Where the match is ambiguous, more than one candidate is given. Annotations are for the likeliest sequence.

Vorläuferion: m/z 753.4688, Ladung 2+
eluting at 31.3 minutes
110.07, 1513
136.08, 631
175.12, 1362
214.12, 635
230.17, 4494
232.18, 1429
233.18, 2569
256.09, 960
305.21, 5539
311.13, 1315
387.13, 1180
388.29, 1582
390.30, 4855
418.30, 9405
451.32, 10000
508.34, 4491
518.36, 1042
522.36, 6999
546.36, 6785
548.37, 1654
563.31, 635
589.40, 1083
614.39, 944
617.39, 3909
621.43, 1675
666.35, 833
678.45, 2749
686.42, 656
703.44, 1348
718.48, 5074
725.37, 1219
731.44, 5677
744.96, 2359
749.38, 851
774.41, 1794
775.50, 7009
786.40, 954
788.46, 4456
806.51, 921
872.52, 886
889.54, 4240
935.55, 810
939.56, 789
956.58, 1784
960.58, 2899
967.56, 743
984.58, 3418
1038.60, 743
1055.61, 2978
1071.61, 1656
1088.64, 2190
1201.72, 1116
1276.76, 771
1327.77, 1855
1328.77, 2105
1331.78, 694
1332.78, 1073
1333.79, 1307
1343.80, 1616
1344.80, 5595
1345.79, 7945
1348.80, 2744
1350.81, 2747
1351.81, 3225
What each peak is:
451.32,y1
522.36,y2
621.43,y3
718.48,y4
775.50,y5
889.54,y6
960.58,y7
1088.64,y8
418.30,b1
546.36,b2
617.39,b3
731.44,b4
788.46,b5
984.58,b7
1055.61,b8
872.52,y6-NH3
1071.61,y8-NH3
967.56,b7-NH3
390.30,a1
518.36,a2
589.40,a3
703.44,a4
956.58,a7
744.96,parent-NH3^2
305.21,cleaved tag
Call: [TMTpro]-LQANGPVAK[TMTpro] (99%)
Mods: a TMTpro tag on the N-terminus and a TMTpro tag on K9; Monoisotopic mass: 1504.9223 Da; Error: +0.5 ppm; Matched intensity: 58%; Cleavages seen: 8 of 8; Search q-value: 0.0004; Protein: Nucleolar and coiled-body phosphoprotein 1 (NOLC1, Q14978); Residues: 68-76

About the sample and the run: The specimen is from Homo sapiens. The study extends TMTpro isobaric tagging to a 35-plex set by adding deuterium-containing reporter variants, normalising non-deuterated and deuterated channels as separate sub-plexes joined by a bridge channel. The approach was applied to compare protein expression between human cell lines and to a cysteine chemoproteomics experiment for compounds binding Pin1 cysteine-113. Conditions of this sample: material: cells. Protein cleavage by trypsin. For these spectra the fragmentation method was HCD.